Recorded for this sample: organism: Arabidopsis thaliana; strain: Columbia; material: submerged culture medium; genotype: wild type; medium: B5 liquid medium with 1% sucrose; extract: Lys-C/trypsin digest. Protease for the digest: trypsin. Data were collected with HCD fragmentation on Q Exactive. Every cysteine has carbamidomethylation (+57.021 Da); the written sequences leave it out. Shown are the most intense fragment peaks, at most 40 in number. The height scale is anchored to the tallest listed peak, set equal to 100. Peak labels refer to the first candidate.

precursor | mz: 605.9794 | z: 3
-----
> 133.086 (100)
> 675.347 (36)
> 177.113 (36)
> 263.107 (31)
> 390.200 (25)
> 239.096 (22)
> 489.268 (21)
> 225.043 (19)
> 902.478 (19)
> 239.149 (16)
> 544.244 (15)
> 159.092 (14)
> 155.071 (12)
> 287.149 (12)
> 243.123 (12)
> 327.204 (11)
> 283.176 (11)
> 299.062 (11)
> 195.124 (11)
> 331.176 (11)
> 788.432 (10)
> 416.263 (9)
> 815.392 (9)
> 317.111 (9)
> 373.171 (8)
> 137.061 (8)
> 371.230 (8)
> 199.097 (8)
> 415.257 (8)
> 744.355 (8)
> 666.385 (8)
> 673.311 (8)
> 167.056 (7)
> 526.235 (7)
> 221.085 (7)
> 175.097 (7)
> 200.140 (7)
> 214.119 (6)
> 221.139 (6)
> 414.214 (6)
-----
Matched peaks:
- 390.20: y(3)+ +NEK
- 489.27: y(4)+ +V
- 675.35: y(5)+ +W
- 788.43: y(6)+ +L
- 902.48: y(7)+ +N
- 317.11: b(4)+
- 673.31: b(8)+
- 744.36: b(9)+ +A
- 815.39: b(10)+ +A
- 373.17: y(3)-NH3+
- 327.20: internal-VNL
- 414.21: internal-NLW
- 159.09: imm(W)
Best candidate: SGGDLSGVAAVNLWVNEK
Reliability: very strong
Formula: C79H126N22O27 | Precursor mass error: +0.1 ppm | Backbone bonds with an ion: 9 of 17 | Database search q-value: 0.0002 | Protein: Pathogenesis-related protein 1 (PRB1, Q9ZNS4) | Position in protein: 86-103 | Stretches of unproven order: S1-D4, L5-V8, N16-K18